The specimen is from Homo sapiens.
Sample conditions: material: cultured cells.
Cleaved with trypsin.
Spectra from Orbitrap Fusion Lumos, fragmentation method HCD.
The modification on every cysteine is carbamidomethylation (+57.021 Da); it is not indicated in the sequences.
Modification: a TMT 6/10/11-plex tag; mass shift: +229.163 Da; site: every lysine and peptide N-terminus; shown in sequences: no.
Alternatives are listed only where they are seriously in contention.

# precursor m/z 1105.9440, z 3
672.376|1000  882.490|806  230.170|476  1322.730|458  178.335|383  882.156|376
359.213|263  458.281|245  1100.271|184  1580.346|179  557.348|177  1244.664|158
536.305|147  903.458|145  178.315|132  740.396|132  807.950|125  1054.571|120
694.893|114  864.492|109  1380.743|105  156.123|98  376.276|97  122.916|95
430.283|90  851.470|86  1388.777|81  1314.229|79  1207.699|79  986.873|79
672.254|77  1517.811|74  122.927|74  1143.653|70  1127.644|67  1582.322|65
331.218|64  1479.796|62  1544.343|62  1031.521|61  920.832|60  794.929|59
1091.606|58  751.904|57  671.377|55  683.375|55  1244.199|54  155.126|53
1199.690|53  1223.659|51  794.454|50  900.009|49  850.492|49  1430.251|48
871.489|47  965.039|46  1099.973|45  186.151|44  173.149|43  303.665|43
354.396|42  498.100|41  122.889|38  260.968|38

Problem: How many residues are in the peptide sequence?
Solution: Residues: 20.

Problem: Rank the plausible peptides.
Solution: EVVDPTKCNLLAEKQYGFCK
Certainty: very high

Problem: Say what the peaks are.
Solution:
intact tag	230.170
a1	331.218
b1	359.213
y1	376.276
a2	430.283
b2	458.281
y2	536.305
b3	557.348
b4	672.376
y3	683.375
y7++	694.893
y4	740.396
y9++	794.929
b10++	807.950
y10++	851.470
b11++	864.492
b12++	900.009
y5	903.458
y12++	965.039
y6	1031.521
p-NH3+++	1100.271
y16-NH3++	1314.229
y16++	1322.730
y7	1388.777
y8	1517.811